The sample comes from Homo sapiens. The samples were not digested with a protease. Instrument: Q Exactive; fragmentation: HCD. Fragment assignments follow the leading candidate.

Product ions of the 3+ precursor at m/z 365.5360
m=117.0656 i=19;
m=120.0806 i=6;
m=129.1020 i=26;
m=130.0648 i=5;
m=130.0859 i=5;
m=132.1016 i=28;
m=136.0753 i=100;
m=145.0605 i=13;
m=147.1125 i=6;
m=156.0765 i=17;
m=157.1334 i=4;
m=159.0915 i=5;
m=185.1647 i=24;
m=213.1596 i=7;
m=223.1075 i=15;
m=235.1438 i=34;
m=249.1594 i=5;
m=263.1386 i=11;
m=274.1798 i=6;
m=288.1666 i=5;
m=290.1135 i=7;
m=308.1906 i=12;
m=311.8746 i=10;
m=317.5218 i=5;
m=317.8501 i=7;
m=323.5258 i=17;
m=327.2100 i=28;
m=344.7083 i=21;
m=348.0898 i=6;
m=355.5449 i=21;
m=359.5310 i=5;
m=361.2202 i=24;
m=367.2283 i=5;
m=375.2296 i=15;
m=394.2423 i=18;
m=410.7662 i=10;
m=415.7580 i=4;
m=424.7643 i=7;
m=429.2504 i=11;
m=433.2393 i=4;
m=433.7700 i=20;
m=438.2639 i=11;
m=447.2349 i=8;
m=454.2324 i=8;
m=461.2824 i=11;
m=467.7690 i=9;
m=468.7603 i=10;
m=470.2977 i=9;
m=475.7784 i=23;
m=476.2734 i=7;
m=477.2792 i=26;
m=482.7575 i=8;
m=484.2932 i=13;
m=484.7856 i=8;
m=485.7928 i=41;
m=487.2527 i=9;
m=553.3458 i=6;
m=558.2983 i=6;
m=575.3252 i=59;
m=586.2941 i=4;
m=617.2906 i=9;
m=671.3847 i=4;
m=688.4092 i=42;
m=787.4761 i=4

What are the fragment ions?
117.0656 → a2+
129.1020 → y1-H2O+
130.0859 → y1-NH3+
136.0753 → imm. Y
145.0605 → b2+
147.1125 → y1+
288.1666 → y5++
290.1135 → b3-H2O+
344.7083 → y6++
359.5310 → precursor-H2O+++
394.2423 → y7++
461.2824 → y4+
475.7784 → y8++
558.2983 → y5-NH3+
575.3252 → y5+
617.2906 → b6-NH3+
671.3847 → y6-NH3+
688.4092 → y6+
787.4761 → y7+

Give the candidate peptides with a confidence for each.
#1 GSYVINGRTK - 0.99